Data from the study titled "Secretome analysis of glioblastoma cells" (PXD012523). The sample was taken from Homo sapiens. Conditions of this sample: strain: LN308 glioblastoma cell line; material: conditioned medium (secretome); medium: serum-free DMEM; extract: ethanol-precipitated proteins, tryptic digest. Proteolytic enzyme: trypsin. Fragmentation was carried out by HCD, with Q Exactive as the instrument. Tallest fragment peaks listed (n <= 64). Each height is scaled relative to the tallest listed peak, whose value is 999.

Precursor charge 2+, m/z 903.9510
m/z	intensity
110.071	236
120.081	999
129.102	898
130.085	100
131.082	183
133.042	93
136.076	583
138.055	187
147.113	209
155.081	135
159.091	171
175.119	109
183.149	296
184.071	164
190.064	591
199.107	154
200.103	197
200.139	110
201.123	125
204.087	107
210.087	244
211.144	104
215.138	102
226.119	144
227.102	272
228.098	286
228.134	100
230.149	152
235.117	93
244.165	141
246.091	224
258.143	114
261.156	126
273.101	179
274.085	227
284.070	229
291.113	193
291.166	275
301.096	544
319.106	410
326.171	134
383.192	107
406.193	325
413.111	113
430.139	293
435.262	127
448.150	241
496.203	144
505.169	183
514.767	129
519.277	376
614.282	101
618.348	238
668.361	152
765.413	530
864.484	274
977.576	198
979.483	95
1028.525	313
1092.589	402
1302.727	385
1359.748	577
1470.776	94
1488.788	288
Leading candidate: [Carbamidomethyl]-C[Carbamidomethyl]TEGPIDLVFVIDGSK
Conf.: more likely than not
Alternative assignments: n/a
Measured neutral mass: 1805.887 Da
Peak identities: 120.081 (immonium F) | 129.102 (y1-H2O+) | 190.064 (a1+) | 1359.748 (y13+) | 301.096 (b2-H2O+) | 765.413 (y7+) | 319.106 (b2+) | 1092.589 (y10+) | 1302.727 (y12+) | 519.277 (y5+) | 406.193 (y4+) | 183.149 (int PI-CO) | 430.139 (b3-H2O+) | 1488.788 (y14+) | 291.166 (y3+) | 864.484 (y8+) | 448.150 (b3+) | 618.348 (y6+) | 147.113 (y1+) | 977.576 (y9+) | 291.113 (a2+) | 505.169 (b4+) | 155.081 (int GP) | 326.171 (int PID) | 383.192 (int GPID) | 211.144 (int PI) | 130.085 (y1-NH3+) | 1470.776 (y14-H2O+) | 133.042 (immonium C(cam))